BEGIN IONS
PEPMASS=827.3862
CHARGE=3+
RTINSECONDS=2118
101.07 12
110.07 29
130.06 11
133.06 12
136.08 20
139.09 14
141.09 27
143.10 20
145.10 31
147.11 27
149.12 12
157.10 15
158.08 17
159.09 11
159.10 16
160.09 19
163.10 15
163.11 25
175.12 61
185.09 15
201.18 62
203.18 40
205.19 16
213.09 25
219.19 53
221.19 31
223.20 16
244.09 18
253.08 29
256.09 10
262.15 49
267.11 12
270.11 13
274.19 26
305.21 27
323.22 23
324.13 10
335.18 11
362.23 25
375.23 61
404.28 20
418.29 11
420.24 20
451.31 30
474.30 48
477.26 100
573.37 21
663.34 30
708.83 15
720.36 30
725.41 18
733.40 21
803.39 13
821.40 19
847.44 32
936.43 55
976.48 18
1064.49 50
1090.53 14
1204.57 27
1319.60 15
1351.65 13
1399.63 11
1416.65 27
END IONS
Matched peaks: 175.12 y1 +R, 262.15 y2 +S, 375.23 y3 +L, 474.30 y4 +V, 573.37 y5 +V, 733.40 y6 +C[+57.0215], 847.44 y7 +N, 976.48 y8 +E, 1090.53 y9 +N, 1204.57 y11 +GG, 1319.60 y12 +D, 1416.65 y13 +P, 708.83 y13++, 362.23 b1 +[+304.2054]-G, 477.26 b2 +D, 663.34 b3 +W, 720.36 b4 +G, 821.40 b5 +T, 936.43 b6 +D, 1064.49 b7 +Q, 1399.63 y13-NH3, 803.39 b5-H2O, 185.09 int. PD-CO, 213.09 int. PD, 244.09 int. DQ, 270.11 int. PDG, 101.07 imm Q, 159.09 imm W
Candidate: [+304.2054]-GDWGTDQPDGGNENC[+57.0215]VVLSR
Conf.: 0.99
Mods: an iTRAQ 8-plex tag on the N-terminus and carbamidomethylation on C15
Calculated monoisotopic mass: 2479.1341 Da
Precursor mass error: +1.1 ppm
Share of listed intensity explained: 51%
Bonds covered: 18 of 19
Source protein: C-type lectin (C7M84_006995, A0A3R7MEV3)
Protein positions: 127-146
Protein's organism: Penaeus vannamei
Neutral mass: 2479.137 Da
Residues the ladder does not order: none

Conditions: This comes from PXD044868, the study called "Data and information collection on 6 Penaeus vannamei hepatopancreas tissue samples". Sample source (organism): Penaeus vannamei. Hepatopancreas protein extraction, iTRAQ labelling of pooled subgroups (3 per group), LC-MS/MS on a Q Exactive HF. Recorded for this sample: material: hepatopancreas; treatment: white spot syndrome virus infection; time: 12 h post infection. Enzyme used for proteolysis: trypsin. Data were collected on Q Exactive HF.